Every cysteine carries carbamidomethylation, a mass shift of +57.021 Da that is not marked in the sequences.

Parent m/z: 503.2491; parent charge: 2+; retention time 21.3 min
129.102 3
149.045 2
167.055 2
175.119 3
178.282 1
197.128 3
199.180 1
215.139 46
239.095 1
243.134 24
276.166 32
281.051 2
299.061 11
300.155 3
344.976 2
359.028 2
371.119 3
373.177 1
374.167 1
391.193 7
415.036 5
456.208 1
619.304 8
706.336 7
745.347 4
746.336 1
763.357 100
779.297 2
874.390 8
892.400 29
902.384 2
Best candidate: LEGSDIDTR
Confidence: 0.90
Competing matches: none
Chemical formula: C40H68N12O18 | Calculated mass: 1004.4775 Da | Specificity: one end was not made by the enzyme | Stretches of unproven order: D5-I6
Interpreted peaks:
129.102 3 n/a
149.045 2 n/a
167.055 2 n/a
175.119 3 y1+
178.282 1 n/a
197.128 3 n/a
199.180 1 n/a
215.139 46 a2+
239.095 1 n/a
243.134 24 b2+
276.166 32 y2+
281.051 2 n/a
299.061 11 n/a
300.155 3 b3+
344.976 2 n/a
359.028 2 n/a
371.119 3 n/a
373.177 1 n/a
374.167 1 y3-NH3+
391.193 7 y3+
415.036 5 n/a
456.208 1 n/a
619.304 8 y5+
706.336 7 y6+
745.347 4 y7-H2O+
746.336 1 y7-NH3+
763.357 100 y7+
779.297 2 n/a
874.390 8 y8-H2O+
892.400 29 y8+
902.384 2 n/a

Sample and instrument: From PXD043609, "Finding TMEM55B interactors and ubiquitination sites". Species sampled: Homo sapiens. Sample details: strain: U2OS; material: cells; genotype: overexpression of TMEM55B-GFP; extract: GFP immunoprecipitation, gel bands. The protease here was trypsin. Instrument = Orbitrap Fusion Lumos; fragmentation = HCD.